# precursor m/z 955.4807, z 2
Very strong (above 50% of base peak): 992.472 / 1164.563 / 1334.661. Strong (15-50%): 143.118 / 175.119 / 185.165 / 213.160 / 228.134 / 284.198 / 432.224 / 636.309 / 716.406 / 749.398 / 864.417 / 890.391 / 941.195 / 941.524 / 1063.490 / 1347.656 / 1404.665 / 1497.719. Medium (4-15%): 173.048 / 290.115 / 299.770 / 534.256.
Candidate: VIAEYGLTAQDLGFAE(+57.02)R
Match probability: 70%
Other contenders: other [30%]
Neutral mass: 1908.947 Da
Peak labels:
mz,ion
175.119,y1
185.165,a2
213.160,b2
284.198,b3
432.224,y3
636.309,y5
749.398,y6
864.417,y7
992.472,y8
1164.563,y10
1334.661,y12
1497.719,y13

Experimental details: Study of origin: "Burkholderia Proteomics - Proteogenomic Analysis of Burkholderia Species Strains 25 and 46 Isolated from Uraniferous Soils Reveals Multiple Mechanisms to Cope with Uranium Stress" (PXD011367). The sample is from Burkholderia sp. H5.7(2011). Cell pellets lysed in SDS buffer with freeze-thaw and bead beating; SDS-PAGE lanes cut into four sections, in-gel trypsin digestion; nanoLC C18 60 min gradient, Q Exactive HF data-dependent MS/MS; three technical replicates. The sample: strain: SRS-46; genome: SAMN08567954; material: cells; treatment: uranyl nitrate; dose: 1000 µM uranium; time: 1 day; medium: 4 M medium with 0.04% yeast extract. For digestion, trypsin was used.